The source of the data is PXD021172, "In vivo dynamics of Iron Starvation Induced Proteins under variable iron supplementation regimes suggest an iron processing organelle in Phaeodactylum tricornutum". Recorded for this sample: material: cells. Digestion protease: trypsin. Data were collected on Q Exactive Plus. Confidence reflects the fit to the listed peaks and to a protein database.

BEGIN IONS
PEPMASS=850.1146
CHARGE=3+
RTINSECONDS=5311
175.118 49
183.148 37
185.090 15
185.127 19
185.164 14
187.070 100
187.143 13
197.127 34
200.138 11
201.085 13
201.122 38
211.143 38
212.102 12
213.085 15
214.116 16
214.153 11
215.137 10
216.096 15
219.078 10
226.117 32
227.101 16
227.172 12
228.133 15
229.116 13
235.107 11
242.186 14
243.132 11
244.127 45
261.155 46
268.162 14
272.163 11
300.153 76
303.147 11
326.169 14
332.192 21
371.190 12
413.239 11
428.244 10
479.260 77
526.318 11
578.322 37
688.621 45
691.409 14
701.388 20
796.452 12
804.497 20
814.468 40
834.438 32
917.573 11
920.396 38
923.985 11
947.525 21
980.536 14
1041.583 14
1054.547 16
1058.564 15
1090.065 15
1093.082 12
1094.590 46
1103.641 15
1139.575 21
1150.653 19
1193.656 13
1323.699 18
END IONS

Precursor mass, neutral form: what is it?
A neutral mass of 2547.322 Da follows from (m/z − 1.00728) × 3.

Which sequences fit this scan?
GELAAM[+15.9949]LEEEDLKDAILLVFANK
Confidence in the match: 0.99

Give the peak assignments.
b_2 187.070, y_4 479.260, b_3 300.153, y_2 261.155, y_2-NH3 244.127, y_5 578.322, y_3 332.192, y_7 804.497, y_10 1103.641, y_6 691.409, y_17++ 980.536, b_4 371.190, y_16++ 923.985, internal-DAIL 413.239, y_8 917.573, a_3 272.163

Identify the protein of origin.
Uncharacterized protein (PTTT1_LOCUS2864, A0A8J9RZH0), residues 43 to 65.